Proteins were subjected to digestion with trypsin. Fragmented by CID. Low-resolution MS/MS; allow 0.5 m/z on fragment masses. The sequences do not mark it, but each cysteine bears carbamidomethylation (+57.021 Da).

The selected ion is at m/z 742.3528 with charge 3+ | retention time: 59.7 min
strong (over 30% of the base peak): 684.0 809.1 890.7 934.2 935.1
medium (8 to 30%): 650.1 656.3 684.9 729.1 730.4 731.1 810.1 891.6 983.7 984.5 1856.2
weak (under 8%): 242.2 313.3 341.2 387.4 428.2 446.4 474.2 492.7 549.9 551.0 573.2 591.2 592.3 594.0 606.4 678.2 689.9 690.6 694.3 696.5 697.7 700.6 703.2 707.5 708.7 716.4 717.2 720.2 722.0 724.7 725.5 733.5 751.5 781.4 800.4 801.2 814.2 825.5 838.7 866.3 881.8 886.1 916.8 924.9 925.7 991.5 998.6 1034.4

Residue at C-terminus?
R, that is, arginine.

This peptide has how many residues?
Residues: 20.

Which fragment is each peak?
y6 at 696.5 | y8²⁺ +CQ at 492.7 | y9²⁺ +N at 549.9 | y10²⁺ +L at 606.4 | y11²⁺ +S at 650.1 | y12²⁺ +T at 700.6 | y13²⁺ +G at 729.1 | y14²⁺ +C at 809.1 | y16²⁺ +SY at 934.2 | y17²⁺ +V at 983.7 | y17³⁺ at 656.3 | y18²⁺ +T at 1034.4 | y18³⁺ at 689.9 | y18-H2O³⁺ at 684.0 | b3-H2O at 242.2 | b4-H2O at 341.2 | b6-H2O at 591.2 | y15²⁺ or b16²⁺ at 890.7 | b6-H2O+i at 592.3

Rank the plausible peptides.
- TGTVSYCGTSLNCQHIAVTR - very strong

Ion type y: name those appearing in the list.
y6, y8, y9, y10, y11, y12, y13, y14, y16, y17 and y18.